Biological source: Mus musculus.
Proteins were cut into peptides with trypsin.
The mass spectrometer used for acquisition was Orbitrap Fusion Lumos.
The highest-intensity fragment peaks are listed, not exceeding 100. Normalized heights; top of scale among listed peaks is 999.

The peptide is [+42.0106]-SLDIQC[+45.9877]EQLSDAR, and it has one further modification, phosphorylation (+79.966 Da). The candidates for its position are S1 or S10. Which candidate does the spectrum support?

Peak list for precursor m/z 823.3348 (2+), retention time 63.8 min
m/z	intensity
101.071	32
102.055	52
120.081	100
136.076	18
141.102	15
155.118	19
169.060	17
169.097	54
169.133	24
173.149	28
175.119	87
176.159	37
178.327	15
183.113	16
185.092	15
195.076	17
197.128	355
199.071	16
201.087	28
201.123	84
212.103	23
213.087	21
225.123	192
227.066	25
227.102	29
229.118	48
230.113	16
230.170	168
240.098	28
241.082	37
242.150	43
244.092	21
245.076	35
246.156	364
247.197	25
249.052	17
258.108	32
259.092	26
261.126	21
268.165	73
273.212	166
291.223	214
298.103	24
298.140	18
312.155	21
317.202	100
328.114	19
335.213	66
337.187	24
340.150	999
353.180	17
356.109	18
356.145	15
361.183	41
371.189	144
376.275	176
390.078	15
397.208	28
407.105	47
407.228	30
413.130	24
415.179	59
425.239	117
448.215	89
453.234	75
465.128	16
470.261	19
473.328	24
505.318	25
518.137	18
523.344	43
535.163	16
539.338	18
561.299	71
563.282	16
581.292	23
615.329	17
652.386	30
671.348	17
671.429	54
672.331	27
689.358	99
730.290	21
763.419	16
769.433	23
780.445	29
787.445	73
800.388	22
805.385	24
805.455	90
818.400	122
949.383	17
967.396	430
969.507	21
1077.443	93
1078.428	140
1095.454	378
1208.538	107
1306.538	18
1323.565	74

The modification is placed on S1, which gives [+42.0106]-S[+79.9663]LDIQC[+45.9877]EQLSDAR. Fits S1, not S10: y7 at 818.400, y8 at 967.396 and y9 at 1095.454.

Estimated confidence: 99%
Peak identities: 101.07 (imm Q), 102.06 (imm E), 175.12 (y1), 183.11 (internal-LS-18), 201.12 (internal-LS), 225.12 (b2-98), 229.12 (internal-LD), 230.11 (internal-EQ-28), 240.10 (internal-EQ-18), 242.15 (internal-IQ), 246.16 (y2), 258.11 (internal-EQ), 340.15 (b3-98), 353.18 (internal-EQL-18), 361.18 (y3), 371.19 (internal-EQL), 407.11 (internal-QC[+45.9877]E), 448.22 (y4), 453.23 (b4-98), 470.26 (internal-LDIQ), 535.16 (internal-QC[+45.9877]EQ), 561.30 (y5), 581.29 (b5-98), 671.35 (y6-18), 672.33 (y6-17), 689.36 (y6), 730.29 (b6-98), 800.39 (y7-18), 818.40 (y7), 949.38 (y8-18), 967.40 (y8), 1077.44 (y9-18), 1078.43 (y9-17), 1095.45 (y9), 1208.54 (y10), 1306.54 (y11-17), 1323.57 (y11)